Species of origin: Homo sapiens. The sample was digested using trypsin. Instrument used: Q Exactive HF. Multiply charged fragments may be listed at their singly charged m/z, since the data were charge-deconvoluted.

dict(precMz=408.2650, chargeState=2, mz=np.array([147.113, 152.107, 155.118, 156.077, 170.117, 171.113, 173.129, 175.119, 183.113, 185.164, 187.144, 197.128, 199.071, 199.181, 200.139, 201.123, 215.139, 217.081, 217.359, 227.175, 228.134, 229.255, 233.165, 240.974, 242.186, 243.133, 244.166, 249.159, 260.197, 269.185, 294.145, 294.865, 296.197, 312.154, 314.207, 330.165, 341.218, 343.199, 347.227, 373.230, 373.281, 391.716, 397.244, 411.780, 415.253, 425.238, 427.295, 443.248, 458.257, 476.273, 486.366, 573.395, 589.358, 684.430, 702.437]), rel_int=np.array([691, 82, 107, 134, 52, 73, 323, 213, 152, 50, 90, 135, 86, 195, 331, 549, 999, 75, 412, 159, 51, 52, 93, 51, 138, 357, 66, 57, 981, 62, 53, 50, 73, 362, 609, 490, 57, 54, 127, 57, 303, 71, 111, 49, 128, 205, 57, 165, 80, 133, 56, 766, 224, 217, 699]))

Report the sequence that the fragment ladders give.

For the precursor at m/z 408.2650 in charge state 2+, the neutral mass is 814.515 Da.

The y-ion series, read from the C-terminus, with a start of 19.018 (water plus a proton):
y1 147.113: +128.095 = K
y2 260.197: +113.084 = L/I
y3 373.281: +113.084 = L/I
y4 486.366: +113.085 = L/I
y5 573.395: +87.029 = S
y6 702.437: +129.042 = E
From the final y ion to the full peptide (MH+): 113.09 = L/I

The b ions, taken from the N-terminus, build up from a proton (1.007):
b2 243.133: +242.126 = possibly E + L/I, or K + N
b3 330.165: +87.032 = S
b4 443.248: +113.083 = L/I
Last b ion to whole peptide (MH+, less water): 354.26 = a gap, not read here

The assignment is LESLILK, and calculation gives its mass as 814.516 Da. The steps do not tell L from I, so the letters chosen there are not shown by the ladders.

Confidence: 0.98
Fragment matches:
m/z 215.139: a(2)
m/z 260.197: y(2)
m/z 573.395: y(5)
m/z 702.437: y(6)
m/z 147.113: y(1)
m/z 314.207: int SLI
m/z 201.123: int SL
m/z 330.165: b(3)
m/z 312.154: b(3)-H2O
m/z 243.133: b(2)
m/z 173.129: int SL-CO
m/z 373.281: y(3)
m/z 684.430: y(6)-H2O
m/z 425.238: b(4)-H2O
m/z 199.181: int LI-CO
m/z 443.248: b(4)
m/z 227.175: int LI
m/z 183.113: int SL-H2O
m/z 242.186: y(2)-H2O
m/z 415.253: a(4)
m/z 199.071: int ES-H2O
m/z 217.081: int ES
m/z 296.197: int SLI-H2O
m/z 486.366: y(4)